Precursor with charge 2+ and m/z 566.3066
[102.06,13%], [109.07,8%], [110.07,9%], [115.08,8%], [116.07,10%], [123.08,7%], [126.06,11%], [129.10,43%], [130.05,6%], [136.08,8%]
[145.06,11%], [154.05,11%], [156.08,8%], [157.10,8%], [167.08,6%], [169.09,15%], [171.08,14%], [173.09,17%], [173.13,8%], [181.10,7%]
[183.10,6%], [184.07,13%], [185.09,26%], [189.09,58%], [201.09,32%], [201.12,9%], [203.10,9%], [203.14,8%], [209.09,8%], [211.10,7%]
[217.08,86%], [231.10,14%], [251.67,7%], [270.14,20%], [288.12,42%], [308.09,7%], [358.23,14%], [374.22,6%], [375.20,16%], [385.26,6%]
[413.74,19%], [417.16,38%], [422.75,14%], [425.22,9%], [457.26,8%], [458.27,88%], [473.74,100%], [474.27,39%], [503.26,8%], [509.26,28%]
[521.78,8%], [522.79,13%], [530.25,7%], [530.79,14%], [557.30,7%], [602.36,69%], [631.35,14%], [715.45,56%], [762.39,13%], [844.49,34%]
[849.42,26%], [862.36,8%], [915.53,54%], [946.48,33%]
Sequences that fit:
  SEAEIKVREA (almost certain)
PTMs: none
Formula: C47H82N14O18
Monoisotopic mass: 1130.5932 Da
Precursor error: +4.9 ppm
Bond coverage: 9 of 9
Measured neutral mass: 1130.599 Da
Residues whose order the peaks leave open: none
Fragment annotation:
[102.06,13%] <immonium E>, [109.07,8%] <n/a>, [110.07,9%] <n/a>, [115.08,8%] <n/a>, [116.07,10%] <n/a>, [123.08,7%] <n/a>, [126.06,11%] <n/a>, [129.10,43%] <n/a>, [130.05,6%] <n/a>, [136.08,8%] <n/a>
[145.06,11%] <n/a>, [154.05,11%] <n/a>, [156.08,8%] <n/a>, [157.10,8%] <n/a>, [167.08,6%] <n/a>, [169.09,15%] <n/a>, [171.08,14%] <n/a>, [173.09,17%] <n/a>, [173.13,8%] <n/a>, [181.10,7%] <n/a>
[183.10,6%] <n/a>, [184.07,13%] <n/a>, [185.09,26%] <n/a>, [189.09,58%] <a2>, [201.09,32%] <y2-18>, [201.12,9%] <n/a>, [203.10,9%] <n/a>, [203.14,8%] <n/a>, [209.09,8%] <n/a>, [211.10,7%] <n/a>
[217.08,86%] <b2>, [231.10,14%] <n/a>, [251.67,7%] <n/a>, [270.14,20%] <n/a>, [288.12,42%] <b3>, [308.09,7%] <n/a>, [358.23,14%] <y6^2+>, [374.22,6%] <n/a>, [375.20,16%] <y3>, [385.26,6%] <n/a>
[413.74,19%] <y7-18^2+>, [417.16,38%] <b4>, [422.75,14%] <y7^2+>, [425.22,9%] <n/a>, [457.26,8%] <b8^2+>, [458.27,88%] <y8^2+>, [473.74,100%] <n/a>, [474.27,39%] <y4>, [503.26,8%] <n/a>, [509.26,28%] <n/a>
[521.78,8%] <b9^2+>, [522.79,13%] <y9^2+>, [530.25,7%] <b5>, [530.79,14%] <n/a>, [557.30,7%] <prec-18^2+>, [602.36,69%] <y5>, [631.35,14%] <n/a>, [715.45,56%] <y6>, [762.39,13%] <n/a>, [844.49,34%] <y7>
[849.42,26%] <n/a>, [862.36,8%] <n/a>, [915.53,54%] <y8>, [946.48,33%] <n/a>

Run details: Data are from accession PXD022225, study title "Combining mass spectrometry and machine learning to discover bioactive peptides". The sample was obtained from Mus musculus. Sample conditions: material: brain; strain: C57BL/KS; genotype: Lepr db/+; health: lean control; time: age 15 weeks. Measurement was carried out with no protease digestion. These are HCD spectra.